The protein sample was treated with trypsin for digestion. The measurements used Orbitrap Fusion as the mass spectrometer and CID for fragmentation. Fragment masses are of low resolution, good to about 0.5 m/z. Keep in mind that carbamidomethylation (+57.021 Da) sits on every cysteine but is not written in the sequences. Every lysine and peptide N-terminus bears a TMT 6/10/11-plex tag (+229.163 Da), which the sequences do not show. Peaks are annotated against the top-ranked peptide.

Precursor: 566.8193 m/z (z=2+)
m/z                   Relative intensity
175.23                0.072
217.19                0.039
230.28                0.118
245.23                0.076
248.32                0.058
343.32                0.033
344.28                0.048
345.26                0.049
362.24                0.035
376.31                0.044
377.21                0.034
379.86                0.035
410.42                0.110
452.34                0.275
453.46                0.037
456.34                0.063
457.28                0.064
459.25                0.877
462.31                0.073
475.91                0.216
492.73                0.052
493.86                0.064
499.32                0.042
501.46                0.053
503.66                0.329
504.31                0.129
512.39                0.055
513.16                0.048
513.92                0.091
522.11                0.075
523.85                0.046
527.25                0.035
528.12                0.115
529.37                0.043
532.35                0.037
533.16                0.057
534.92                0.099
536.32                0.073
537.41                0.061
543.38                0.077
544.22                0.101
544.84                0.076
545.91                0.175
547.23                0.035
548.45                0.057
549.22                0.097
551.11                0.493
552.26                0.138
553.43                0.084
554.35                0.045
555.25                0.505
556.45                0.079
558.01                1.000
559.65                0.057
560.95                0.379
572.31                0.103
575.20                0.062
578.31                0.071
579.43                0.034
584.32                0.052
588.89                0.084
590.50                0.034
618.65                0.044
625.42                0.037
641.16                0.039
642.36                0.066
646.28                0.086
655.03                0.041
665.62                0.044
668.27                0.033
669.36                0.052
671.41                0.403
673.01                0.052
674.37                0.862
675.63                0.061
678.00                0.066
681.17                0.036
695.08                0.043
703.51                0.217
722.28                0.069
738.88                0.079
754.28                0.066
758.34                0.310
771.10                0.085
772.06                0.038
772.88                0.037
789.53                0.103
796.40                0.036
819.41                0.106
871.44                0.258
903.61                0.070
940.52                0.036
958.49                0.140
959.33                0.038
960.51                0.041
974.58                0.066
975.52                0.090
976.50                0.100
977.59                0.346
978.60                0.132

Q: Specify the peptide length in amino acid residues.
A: Residue count: 7.

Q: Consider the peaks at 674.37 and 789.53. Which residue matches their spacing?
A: Spacing 115.16 -> aspartate (D), residue mass 115.03.

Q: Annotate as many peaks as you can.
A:
175.23: y1
344.28: b1
459.25: b2
544.22: a3 or y4-NH3
555.25: b3-NH3
558.01: precursor-H2O 2+
572.31: b3
674.37: y5
758.34: b4
789.53: y6
871.44: b5
940.52: b6-H2O
958.49: b6
959.33: b6 iso1

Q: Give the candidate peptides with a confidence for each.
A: NDIWISR [98%]

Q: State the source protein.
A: Ribonuclease P/MRP protein subunit RPP20 (PAPYR_3059, A0ABQ8UTW7), residues 57 to 63.

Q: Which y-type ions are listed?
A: y1, y5 and y6.